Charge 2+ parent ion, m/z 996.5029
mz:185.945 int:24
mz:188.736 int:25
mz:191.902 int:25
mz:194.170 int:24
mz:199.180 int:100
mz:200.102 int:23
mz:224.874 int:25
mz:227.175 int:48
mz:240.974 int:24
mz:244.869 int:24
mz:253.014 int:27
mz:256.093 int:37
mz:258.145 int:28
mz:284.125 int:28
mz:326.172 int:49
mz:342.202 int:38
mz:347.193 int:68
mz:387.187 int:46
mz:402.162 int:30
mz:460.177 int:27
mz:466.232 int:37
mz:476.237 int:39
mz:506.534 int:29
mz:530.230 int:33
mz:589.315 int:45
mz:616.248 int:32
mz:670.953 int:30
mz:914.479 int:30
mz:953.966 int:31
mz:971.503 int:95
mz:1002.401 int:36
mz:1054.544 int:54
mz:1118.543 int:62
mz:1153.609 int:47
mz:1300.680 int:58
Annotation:
347.193	y3 +AEK
476.237	y4 +E
589.315	y5 +L
914.479	y8 +PEV
971.503	y9 +G
1118.543	y10 +M(+15.99)
227.175	b2 +II
342.202	b3 +D
258.145	y2-H2O
1054.544	y10-CH4SO
1153.609	y11-CH4SO
1300.680	y12-CH4SO
199.180	a2
200.102	internal AQ
284.125	internal GPE
326.172	internal PEV
387.187	internal IDSA
402.162	internal DSAQ
Best match: IIDSAQFVM(+15.99)GPEVLEAEK (90%)
Mods: oxidation on M9 | Elemental formula: C88H142N20O30S | Mass error: -0.5 ppm | Bond coverage: 8 of 17 | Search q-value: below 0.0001 | Taxon: Chlorobaculum tepidum

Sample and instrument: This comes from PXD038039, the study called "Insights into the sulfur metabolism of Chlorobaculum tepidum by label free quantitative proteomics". The sample material stems from Chlorobaculum tepidum TLS. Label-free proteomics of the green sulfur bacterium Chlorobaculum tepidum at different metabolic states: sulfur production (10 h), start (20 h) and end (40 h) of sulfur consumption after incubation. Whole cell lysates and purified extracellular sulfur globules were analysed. Recorded for this sample: material: whole cell lysate; time: 40 hours post incubation. Proteolysis: trypsin. Fragmentation mode: HCD.